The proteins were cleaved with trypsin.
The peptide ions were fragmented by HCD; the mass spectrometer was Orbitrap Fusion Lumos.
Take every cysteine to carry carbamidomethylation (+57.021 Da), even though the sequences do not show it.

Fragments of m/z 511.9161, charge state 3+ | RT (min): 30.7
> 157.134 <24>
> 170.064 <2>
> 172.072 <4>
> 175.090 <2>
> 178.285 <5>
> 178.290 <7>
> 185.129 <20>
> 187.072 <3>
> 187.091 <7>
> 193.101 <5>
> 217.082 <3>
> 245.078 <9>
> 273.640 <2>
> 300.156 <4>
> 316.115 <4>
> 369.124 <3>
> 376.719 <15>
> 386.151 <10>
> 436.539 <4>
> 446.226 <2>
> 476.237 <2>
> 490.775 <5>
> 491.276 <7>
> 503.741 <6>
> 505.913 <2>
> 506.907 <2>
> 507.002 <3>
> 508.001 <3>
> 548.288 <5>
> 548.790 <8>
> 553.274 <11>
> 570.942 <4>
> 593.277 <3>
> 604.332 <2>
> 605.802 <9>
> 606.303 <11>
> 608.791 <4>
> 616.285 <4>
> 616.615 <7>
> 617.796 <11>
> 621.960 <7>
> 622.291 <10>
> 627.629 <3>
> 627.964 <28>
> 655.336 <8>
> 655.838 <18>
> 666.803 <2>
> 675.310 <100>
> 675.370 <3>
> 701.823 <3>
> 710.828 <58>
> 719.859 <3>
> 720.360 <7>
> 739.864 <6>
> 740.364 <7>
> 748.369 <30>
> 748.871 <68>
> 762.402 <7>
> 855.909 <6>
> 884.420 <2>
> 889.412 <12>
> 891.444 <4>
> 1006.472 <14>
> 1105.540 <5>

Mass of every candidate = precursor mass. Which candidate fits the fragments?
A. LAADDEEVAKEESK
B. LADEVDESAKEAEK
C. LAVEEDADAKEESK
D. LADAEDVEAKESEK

The answer is B. Ion types: b and y; matched: 3 for A, 15 for B, 3 for C and 5 for D.

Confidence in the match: 0.99
Peak labels: 157.134 is a2, 185.129 is b2, 187.072 is internal AD, 217.082 is internal ES, 245.078 is internal DE, 300.156 is b3, 316.115 is internal ADE, 446.226 is y8^2, 476.237 is y4, 503.741 is y9^2, 505.913 is prec-18^3, 553.274 is y10^2, 604.332 is y5, 608.791 is y11-18^2, 617.796 is y11^2, 675.310 is y12^2, 675.370 is y6, 701.823 is y13-18^2, 710.828 is y13^2, 762.402 is y7, 891.444 is y8, 1006.472 is y9, 1105.540 is y10